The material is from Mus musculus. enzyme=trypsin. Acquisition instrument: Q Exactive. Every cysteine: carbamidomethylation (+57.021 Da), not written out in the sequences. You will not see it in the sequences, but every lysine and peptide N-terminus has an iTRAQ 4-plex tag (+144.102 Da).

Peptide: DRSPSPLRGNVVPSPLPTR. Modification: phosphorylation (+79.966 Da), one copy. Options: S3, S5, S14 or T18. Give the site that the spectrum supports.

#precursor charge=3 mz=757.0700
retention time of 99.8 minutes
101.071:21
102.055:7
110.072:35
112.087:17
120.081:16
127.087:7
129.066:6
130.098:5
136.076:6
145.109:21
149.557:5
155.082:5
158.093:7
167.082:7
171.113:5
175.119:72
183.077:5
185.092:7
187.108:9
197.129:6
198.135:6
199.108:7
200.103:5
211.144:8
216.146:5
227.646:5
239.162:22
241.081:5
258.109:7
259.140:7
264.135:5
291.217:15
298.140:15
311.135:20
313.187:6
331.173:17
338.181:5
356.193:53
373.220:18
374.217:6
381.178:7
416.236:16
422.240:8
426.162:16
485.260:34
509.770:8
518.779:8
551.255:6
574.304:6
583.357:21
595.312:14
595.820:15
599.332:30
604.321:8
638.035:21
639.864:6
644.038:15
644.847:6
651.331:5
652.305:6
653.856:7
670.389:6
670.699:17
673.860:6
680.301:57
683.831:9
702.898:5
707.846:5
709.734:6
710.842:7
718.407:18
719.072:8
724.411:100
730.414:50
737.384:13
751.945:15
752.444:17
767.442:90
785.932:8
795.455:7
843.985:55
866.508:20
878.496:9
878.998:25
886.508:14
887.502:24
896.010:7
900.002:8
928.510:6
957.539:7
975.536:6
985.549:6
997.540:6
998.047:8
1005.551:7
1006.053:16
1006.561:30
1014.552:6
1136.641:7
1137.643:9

Judged by y15^2 at 795.455 and y16^2 at 843.985, the fit is to S3 and not to S5. S3 fits y7 at 767.442, y16^2 at 843.985 and y8 at 866.508; the alternative, S14, fails to. The evidence from y5 at 583.357, y7 at 767.442 and y16^2 at 843.985 fits S3 and not T18. S3 carries the modification: DRS[Phospho]PSPLRGNVVPSPLPTR.

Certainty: 85%
Not ruled out: DRSPS[Phospho]PLRGNVVPSPLPTR, probability 15%
Assignments for the leading candidate: {"R-17 immonium": 112.087, "whole tag": 145.109, "y1-17": 158.093, "internal PS-18": 167.082, "internal PT-28": 171.113, "y1": 175.119, "internal PS": 185.092, "internal VP": 197.129, "internal PT": 199.108, "internal PL": 211.144, "y2-17": 259.140, "internal NVV": 313.187, "y3-17": 356.193, "y3": 373.220, "b2": 416.236, "b3-98": 485.260, "y5": 583.357, "y6": 670.389, "b12-98^2": 702.898, "p-98^3": 724.411, "y14^2": 751.945, "y14^2 13C": 752.444, "y7": 767.442, "y15^2": 795.455, "y16^2": 843.985, "y8": 866.508, "y17-98^2": 878.496, "b16-98^2": 900.002, "y11": 1136.641, "y11 13C": 1137.643}